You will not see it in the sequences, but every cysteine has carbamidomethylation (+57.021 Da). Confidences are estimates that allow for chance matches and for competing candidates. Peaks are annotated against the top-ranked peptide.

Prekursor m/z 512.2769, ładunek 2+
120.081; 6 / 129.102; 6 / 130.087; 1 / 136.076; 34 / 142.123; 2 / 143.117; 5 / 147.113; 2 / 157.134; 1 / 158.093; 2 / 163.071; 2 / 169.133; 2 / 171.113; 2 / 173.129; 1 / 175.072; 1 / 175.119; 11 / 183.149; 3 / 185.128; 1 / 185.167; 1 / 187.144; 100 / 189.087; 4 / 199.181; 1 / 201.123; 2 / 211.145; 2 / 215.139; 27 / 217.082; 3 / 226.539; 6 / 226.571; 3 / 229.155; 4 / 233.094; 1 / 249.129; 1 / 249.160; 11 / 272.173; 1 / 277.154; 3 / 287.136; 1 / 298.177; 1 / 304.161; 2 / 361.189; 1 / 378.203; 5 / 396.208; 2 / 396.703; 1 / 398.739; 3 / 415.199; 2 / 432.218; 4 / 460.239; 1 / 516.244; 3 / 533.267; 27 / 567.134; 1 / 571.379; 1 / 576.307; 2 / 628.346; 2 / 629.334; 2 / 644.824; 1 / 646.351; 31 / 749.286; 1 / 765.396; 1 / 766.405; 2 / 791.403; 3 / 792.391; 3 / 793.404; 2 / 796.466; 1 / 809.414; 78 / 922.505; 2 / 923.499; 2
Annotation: 136.08: Imm-Y, 158.09: y1-NH3+, 175.12: y1+, 187.14: a2+, 215.14: b2+, 249.16: int. LY-CO, 277.15: int. LY, 287.14: y2-NH3+, 304.16: y2+, 378.20: b3+, 396.21: y6-H2O++, 432.22: y3+, 516.24: y4-NH3+, 533.27: y4+, 628.35: y5-H2O+, 646.35: y5+, 791.40: y6-H2O+, 792.39: y6-NH3+, 809.41: y6+, 922.51: y7+
Ranking: {"TLYLTQER": "99%"}
Modified residues: none; Chemical formula: C45H74N12O15; Precursor error: -0.4 ppm; Bonds covered: 7 of 7; Organism: Fervidobacterium changbaicum; Neutral mass: 1022.539 Da; Residues the ladder does not order: none

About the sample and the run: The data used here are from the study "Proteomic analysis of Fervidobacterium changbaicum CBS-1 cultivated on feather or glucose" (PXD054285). The biological source of the sample is Fervidobacterium changbaicum. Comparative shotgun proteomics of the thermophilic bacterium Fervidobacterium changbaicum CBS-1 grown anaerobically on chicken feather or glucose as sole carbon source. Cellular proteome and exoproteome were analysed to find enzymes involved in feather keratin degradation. Sample details: strain: CBS-1; genome: CP026721. Peptides were produced with trypsin as the protease. The experiment used Orbitrap Exploris 480 as its mass spectrometer.